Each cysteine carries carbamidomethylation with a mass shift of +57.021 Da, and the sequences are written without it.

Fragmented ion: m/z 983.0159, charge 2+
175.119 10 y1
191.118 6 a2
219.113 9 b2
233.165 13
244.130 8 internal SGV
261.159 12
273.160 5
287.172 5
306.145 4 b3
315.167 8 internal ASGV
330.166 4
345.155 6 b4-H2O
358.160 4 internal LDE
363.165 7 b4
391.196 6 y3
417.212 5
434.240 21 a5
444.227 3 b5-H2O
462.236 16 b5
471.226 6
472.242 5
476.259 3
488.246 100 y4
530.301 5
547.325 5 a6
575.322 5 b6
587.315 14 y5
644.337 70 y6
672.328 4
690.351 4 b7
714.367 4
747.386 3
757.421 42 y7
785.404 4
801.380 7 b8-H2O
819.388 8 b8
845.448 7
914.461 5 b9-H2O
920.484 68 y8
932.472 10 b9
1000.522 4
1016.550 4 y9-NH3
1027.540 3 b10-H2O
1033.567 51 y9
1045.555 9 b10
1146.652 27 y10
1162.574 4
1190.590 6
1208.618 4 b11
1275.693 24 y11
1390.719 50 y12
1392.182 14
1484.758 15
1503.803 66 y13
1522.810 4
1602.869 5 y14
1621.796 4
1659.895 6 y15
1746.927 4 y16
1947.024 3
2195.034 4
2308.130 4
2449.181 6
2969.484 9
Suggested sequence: FASGVLDELLYLGVPSER
Conf.: 99%
Formula: C90H141N21O28
Error: -4.2 ppm
Backbone bonds with an ion: 15 of 17

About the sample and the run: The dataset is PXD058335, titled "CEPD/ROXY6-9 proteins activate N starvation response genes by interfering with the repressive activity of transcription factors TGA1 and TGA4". Species of origin: Arabidopsis thaliana. The sample: strain: Col-0; material: root; treatment: biotin 150 µM, 1 h; extract: streptavidin pull-down of biotinylated proteins. The digesting enzyme was trypsin. The peptides were measured on Q Exactive HF. Fragment m/z values are singly charged equivalents where a charge could be assigned, and as recorded otherwise.